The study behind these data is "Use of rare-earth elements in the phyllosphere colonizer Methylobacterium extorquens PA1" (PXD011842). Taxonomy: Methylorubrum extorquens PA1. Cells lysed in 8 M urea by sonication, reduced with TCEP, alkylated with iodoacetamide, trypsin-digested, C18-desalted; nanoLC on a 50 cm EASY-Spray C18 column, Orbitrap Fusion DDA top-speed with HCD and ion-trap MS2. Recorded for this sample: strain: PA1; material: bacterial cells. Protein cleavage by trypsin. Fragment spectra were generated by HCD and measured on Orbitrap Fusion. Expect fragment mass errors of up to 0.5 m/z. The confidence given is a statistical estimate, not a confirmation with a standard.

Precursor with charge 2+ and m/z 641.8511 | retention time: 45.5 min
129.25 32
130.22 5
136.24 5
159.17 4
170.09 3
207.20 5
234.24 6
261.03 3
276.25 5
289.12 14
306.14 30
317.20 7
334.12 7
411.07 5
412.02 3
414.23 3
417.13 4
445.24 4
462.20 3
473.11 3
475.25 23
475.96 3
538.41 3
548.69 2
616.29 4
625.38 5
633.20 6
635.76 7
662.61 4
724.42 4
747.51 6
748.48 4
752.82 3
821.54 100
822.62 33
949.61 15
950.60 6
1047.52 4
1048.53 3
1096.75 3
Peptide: WFKPVSYTVR (0.99)
Modifications: none; Chemical formula: C63H91N15O14; Matched intensity: 62%; Bonds covered: 6 of 9; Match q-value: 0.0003; Protein: Serine hydroxymethyltransferase (glyA, A9VYW6); Neutral mass: 1281.688 Da; Order taken from the database: Y7-R10
Fragment assignments:
129.25 32 n/a
130.22 5 n/a
136.24 5 immonium Y
159.17 4 n/a
170.09 3 n/a
207.20 5 n/a
234.24 6 n/a
261.03 3 n/a
276.25 5 n/a
289.12 14 n/a
306.14 30 a(2)
317.20 7 n/a
334.12 7 b(2)
411.07 5 n/a
412.02 3 n/a
414.23 3 n/a
417.13 4 n/a
445.24 4 b(3)-17
462.20 3 b(3)
473.11 3 n/a
475.25 23 y(8)^2+
475.96 3 n/a
538.41 3 y(4)
548.69 2 n/a
616.29 4 n/a
625.38 5 y(5)
633.20 6 n/a
635.76 7 n/a
662.61 4 n/a
724.42 4 y(6)
747.51 6 n/a
748.48 4 n/a
752.82 3 n/a
821.54 100 y(7)
822.62 33 y(7) M+1
949.61 15 y(8)
950.60 6 y(8) M+1
1047.52 4 n/a
1048.53 3 n/a
1096.75 3 y(9)